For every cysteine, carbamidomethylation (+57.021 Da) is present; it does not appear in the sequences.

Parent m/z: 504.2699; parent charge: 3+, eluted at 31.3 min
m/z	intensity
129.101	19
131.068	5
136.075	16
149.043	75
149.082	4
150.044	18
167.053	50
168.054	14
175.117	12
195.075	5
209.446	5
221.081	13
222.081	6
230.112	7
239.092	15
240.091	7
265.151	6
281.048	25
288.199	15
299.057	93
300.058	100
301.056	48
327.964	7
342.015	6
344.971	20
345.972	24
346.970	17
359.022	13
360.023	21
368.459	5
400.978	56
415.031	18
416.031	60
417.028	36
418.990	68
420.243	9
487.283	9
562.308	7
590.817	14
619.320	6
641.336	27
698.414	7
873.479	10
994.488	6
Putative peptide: TQTGPGDRPLAEIR
Assignment confidence: 90%
Close rivals: -
Modified residues: none
Calculated monoisotopic mass: 1509.7900 Da
Precursor mass error: -1.4 ppm
Bond coverage: 6 of 13
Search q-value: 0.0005
Stretches of unproven order: T1-Q2, P5-R8, P9-E12
What each peak is: 175.12 [y1] | 288.20 [y2] | 698.41 [y6] | 562.31 [y10++] | 590.82 [y11++] | 641.34 [y12++] | 230.11 [b2]

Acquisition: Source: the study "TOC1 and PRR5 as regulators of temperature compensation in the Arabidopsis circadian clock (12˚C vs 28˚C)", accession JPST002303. Organism(s): Arabidopsis thaliana. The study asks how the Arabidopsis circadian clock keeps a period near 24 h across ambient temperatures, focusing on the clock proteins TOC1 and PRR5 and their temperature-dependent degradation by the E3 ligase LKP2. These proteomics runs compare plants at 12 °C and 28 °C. The proteins were cleaved with trypsin. How were the spectra acquired? On Orbitrap Exploris 480, using HCD.